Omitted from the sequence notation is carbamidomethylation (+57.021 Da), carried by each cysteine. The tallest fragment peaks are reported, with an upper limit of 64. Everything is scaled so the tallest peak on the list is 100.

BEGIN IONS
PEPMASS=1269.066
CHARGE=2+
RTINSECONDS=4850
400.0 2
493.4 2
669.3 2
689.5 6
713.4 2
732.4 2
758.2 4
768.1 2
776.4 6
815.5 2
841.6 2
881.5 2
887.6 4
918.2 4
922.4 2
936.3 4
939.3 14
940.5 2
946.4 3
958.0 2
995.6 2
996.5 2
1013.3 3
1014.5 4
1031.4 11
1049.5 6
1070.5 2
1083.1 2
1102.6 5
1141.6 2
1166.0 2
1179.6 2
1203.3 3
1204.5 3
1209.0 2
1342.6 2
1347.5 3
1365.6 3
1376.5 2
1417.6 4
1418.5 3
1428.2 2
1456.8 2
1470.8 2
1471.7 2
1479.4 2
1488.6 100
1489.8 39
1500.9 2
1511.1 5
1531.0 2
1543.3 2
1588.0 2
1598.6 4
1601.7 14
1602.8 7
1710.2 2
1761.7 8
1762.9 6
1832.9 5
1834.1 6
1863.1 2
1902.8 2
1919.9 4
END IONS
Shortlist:
1) SGAGTEDSACIPW[+31.9898]AYYSTVDQVK - possible, 40%
Neutral mass: 2536.117 Da
Ion assignments: 689.5 y6, 939.3 y8, 1102.6 y9, 1488.6 y12, 1601.7 y13, 881.5 y14^2, 1832.9 y15, 1919.9 y16, 936.3 b10, 1049.5 b11, 1598.6 b15, 1470.8 y12-18, 1471.7 y12-17, 758.2 b9-18, 918.2 b10-18, 1031.4 b11-18, 1417.6 b14-18, 940.5 y8 M+1, 1418.5 b14-18 M+1, 1489.8 y12 M+1, 1602.8 y13 M+1, 1834.1 y15 M+1

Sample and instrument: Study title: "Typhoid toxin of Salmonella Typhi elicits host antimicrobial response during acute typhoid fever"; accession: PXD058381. The sample material stems from Homo sapiens. Sample conditions: material: blood plasma, immunodepleted of 14 abundant proteins. The sample was digested using trypsin. Fragmentation: CID; instrument: LTQ Orbitrap Elite. Fragment masses are of low resolution, good to about 0.5 m/z.